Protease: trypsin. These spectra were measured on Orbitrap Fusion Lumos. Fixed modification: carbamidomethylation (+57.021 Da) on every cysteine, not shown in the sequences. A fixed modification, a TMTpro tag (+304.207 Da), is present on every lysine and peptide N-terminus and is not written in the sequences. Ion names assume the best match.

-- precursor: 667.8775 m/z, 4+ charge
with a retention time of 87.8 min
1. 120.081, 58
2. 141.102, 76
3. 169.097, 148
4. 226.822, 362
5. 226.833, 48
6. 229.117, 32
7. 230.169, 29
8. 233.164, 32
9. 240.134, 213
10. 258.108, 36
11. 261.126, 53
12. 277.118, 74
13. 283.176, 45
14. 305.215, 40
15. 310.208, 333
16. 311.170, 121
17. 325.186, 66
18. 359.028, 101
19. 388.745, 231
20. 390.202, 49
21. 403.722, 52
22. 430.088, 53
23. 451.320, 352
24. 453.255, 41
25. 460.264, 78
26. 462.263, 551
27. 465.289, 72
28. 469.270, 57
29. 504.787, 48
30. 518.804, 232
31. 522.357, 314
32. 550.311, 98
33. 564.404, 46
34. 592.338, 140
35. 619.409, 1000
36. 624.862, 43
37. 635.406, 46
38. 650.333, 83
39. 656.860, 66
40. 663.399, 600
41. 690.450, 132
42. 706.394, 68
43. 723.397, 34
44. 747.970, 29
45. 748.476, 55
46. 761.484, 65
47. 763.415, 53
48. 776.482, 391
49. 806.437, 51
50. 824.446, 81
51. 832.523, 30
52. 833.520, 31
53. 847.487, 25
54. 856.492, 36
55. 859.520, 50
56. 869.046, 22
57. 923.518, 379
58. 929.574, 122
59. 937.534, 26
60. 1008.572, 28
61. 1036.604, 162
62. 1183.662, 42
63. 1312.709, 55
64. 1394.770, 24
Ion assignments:
ion	m/z
y_1 +K	451.320
y_2 +A	522.357
y_3 +P	619.409
y_3²⁺	310.208
y_4 +A	690.450
y_5 +A	761.484
y_6 +A	832.523
y_7 +P	929.574
y_7²⁺	465.289
b_3 +TGS	550.311
b_4 +L	663.399
b_5 +I	776.482
b_6 +M[+15.9949]	923.518
b_7 +I	1036.604
b_8 +F	1183.662
b_9 +E	1312.709
b_6-CH4SO	859.520
a_4	635.406
internal AP-CO	141.102
internal AP	169.097
internal EV	229.117
internal AAP	240.134
internal EGA	258.108
internal IM[+15.9949]	261.126
internal FE	277.118
internal AAPA	311.170
internal IFE	390.202
imm. F	120.081
cleaved tag	305.215
y_6 iso1	833.520
Rank 1: TGSLIM[+15.9949]IFEVEGAAPAAAPAK, probability 0.99
PTMs: oxidation on M6 | Formula: C108[13C]14H200N24[15N]4O35S | Error: +0.2 ppm | Explained intensity: 64% | Backbone bonds with an ion: 14 of 20 | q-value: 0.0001